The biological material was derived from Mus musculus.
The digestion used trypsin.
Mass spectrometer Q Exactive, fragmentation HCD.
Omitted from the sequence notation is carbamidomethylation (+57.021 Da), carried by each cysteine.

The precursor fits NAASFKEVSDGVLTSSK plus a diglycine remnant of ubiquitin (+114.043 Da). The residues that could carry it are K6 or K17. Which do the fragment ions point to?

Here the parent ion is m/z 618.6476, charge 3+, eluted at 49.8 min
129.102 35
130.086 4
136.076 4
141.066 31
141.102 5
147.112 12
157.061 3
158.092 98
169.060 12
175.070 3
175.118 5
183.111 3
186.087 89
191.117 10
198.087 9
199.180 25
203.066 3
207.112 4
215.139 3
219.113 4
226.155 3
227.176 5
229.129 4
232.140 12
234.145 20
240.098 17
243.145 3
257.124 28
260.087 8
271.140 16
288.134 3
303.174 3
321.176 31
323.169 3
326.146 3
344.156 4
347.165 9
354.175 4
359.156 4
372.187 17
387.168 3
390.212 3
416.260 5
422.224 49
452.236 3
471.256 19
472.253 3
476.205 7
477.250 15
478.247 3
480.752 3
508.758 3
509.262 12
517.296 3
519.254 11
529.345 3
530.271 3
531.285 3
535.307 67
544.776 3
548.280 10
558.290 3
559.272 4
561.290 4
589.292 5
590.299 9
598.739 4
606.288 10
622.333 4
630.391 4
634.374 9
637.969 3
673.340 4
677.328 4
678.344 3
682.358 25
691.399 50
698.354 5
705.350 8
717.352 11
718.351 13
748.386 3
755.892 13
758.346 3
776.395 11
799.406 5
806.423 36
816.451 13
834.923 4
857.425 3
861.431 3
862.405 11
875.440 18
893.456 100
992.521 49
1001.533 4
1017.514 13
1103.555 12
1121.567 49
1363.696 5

The site is K6, and the peptide is written NAASFK[+114.0429]EVSDGVLTSSK. Checked against y5 at 535.307, y7 at 691.399 and y9 at 893.456: K6 fits, no fit for K17.

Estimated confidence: 0.99
Annotation: 129.10 is y1-H2O; 130.09 is y1-NH3; 147.11 is y1; 157.06 is internal-SS-H2O; 158.09 is a2; 169.06 is b2-NH3; 175.07 is internal-SS; 186.09 is b2; 203.07 is internal-SD; 215.14 is internal-LT; 229.13 is a3; 234.15 is y2; 240.10 is b3-NH3; 257.12 is b3; 260.09 is internal-SDG; 321.18 is y3; 326.15 is b4-H2O; 344.16 is b4; 354.18 is internal-K[+114.0429]E-H2O; 359.16 is internal-VSDG; 372.19 is internal-K[+114.0429]E; 390.21 is internal-FK[+114.0429]; 422.22 is y4; 471.26 is internal-K[+114.0429]EV; 517.30 is y5-H2O; 519.25 is internal-FK[+114.0429]E; 535.31 is y5; 548.28 is internal-ASFK[+114.0429]; 558.29 is internal-K[+114.0429]EVS; 561.29 is y11++; 606.29 is internal-SFK[+114.0429]E; 634.37 is y6; 682.36 is y12++; 691.40 is y7; 755.89 is y13++; 799.41 is y14++; 806.42 is y8; 834.92 is y15++; 861.43 is y16-H2O++; 862.41 is b7; 875.44 is y9-H2O; 893.46 is y9; 992.52 is y10; 1103.56 is y11-H2O; 1121.57 is y11; 1363.70 is y12